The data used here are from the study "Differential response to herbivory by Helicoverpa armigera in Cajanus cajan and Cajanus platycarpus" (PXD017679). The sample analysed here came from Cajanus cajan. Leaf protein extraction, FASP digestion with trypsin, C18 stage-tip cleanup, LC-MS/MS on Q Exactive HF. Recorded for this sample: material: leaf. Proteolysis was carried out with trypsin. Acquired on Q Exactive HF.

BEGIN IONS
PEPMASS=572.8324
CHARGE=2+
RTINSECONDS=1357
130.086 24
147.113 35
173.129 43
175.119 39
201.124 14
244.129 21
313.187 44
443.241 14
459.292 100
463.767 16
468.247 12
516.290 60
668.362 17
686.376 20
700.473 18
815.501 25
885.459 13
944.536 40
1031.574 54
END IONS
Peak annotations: 147.113 -> y1; 459.292 -> y4; 700.473 -> y6; 815.501 -> y7; 944.536 -> y8; 1031.574 -> y9; 516.290 -> y9²⁺; 201.124 -> b2; 686.376 -> b6; 130.086 -> y1-NH3; 463.767 -> y8-H2O²⁺; 668.362 -> b6-H2O; 173.129 -> a2; 244.129 -> int DK; 313.187 -> int PSK
Sequences that fit:
1. LSEDKLPSKK - about even, 50%
2. ISEDKLPSKK - about even, 50%